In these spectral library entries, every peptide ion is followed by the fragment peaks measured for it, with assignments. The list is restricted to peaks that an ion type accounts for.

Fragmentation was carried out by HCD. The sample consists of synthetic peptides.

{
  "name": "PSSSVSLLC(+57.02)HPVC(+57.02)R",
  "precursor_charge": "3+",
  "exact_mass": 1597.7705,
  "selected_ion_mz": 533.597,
  "mzs": [110.071,133.043,157.097,167.081,175.071,175.119,185.092,254.113,266.139,334.668,335.146,341.145,359.156,361.172,414.683,434.217,471.225,527.767,531.270,571.283,620.817,640.329,658.342,664.333,668.329,698.842,707.850,742.359,751.365,828.359,941.444,1054.528,1141.559],
  "intensities": [187,63,299,75,37,75,222,100,43,87,63,57,40,49,83,45,114,109,999,351,141,37,41,174,388,38,338,58,459,498,313,107,227],
  "label": ["imm. H","imm. C(cam)","a2","b2-H2O","int SS","y1","b2","b3-H2O","y4^2+","y5^2+","y2","b4-H2O","b4","int SSSV","y6^2+","y3","y7^2+","y8^2+","y4","y9^2+","y10^2+","b7-H2O","b7","y11^2+","y5","y12-H2O^2+","y12^2+","y13-H2O^2+","y13^2+","y6","y7","y8","y9"]
}
Confidence: confident

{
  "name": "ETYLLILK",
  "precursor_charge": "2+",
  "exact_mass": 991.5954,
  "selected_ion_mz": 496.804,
  "mzs": [129.102,130.086,136.076,147.113,199.180,203.102,213.086,227.175,231.097,249.159,260.196,277.155,340.259,373.280,376.150,381.758,390.238,486.364,489.233,503.321,599.448,602.316,762.510,863.561],
  "intensities": [82,83,570,296,56,122,154,111,81,117,473,85,71,538,188,182,62,999,428,55,561,194,520,61],
  "label": ["y1-H2O","y1-NH3","imm. Y","y1","int LL-CO","a2","b2-H2O","int LL","b2","int YL-CO","y2","int YL","int LLI","y3","b3-H2O","y6^2+","int YLL","y4","b4-H2O","int YLLI","y5","b5-H2O","y6","y7"]
}
Confidence: confident